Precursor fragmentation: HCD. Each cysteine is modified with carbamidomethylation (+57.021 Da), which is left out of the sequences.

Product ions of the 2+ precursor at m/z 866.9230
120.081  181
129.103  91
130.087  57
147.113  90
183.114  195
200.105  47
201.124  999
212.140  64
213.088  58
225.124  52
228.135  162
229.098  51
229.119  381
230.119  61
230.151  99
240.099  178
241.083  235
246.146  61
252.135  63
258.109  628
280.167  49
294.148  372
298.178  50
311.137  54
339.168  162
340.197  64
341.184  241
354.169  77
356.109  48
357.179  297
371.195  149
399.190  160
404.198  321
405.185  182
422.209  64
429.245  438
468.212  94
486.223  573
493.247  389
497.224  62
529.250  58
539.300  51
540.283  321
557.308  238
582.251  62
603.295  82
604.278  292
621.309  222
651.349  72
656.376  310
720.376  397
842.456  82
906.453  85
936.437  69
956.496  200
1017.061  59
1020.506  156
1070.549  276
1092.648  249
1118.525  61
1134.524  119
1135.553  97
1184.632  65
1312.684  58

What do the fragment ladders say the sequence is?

Precursor record: m/z 866.9230 | charge 2+ | neutral mass 1731.831 Da.

The y series goes from the C-terminus, and its starting value is water plus a proton (19.018):
y1 147.113: +128.095 = K
y2 294.148: +147.035 = M(+15.99)
y3 422.209: +128.061 = Q
y4 493.247: +71.038 = A
y5 621.309: +128.062 = Q
y6 720.376: +99.067 = V
y7 906.453: +186.077 = W
y8 1020.506: +114.053 = N
Difference between MH+ and the last y ion: 712.33 = a gap that this step does not resolve

b ladder, read from the N-terminal end, beginning with a proton (1.007):
b2 229.119: +228.112 = a mass that would fit D + L/I, or E + V, or M + P
b3 357.179: +128.060 = Q
b4 486.223: +129.044 = E

From b 486.223, y 1020.506 and the neutral mass: 227.12 = a mass that would fit L/I + N, or Q + V

Together the steps give [228.112 Da]QE[227.12 Da]NWVQAQM(+15.99)K, with each open stretch written as its mass.

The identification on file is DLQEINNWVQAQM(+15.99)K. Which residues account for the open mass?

- DL: calculated 228.111, observed 228.112
- IN: calculated 227.127, observed 227.12
The whole peptide comes to 1731.825 Da, against 1731.831 measured.

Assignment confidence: 99%
What each peak is: 147.113 y1, 294.148 y2, 422.209 y3, 493.247 y4, 621.309 y5, 720.376 y6, 906.453 y7, 1020.506 y8, 229.119 b2, 357.179 b3, 486.223 b4, 129.103 y1-H2O, 130.087 y1-NH3, 230.151 y2-CH4SO, 404.198 y3-H2O, 405.185 y3-NH3, 429.245 y4-CH4SO, 557.308 y5-CH4SO, 604.278 y5-NH3, 656.376 y6-CH4SO, 842.456 y7-CH4SO, 956.496 y8-CH4SO, 1070.549 y9-CH4SO, 339.168 b3-H2O, 468.212 b4-H2O, 201.124 a2, 200.105 internal QA, 228.135 internal IN, 240.099 internal QE-H2O, 258.109 internal QE, 371.195 internal LQE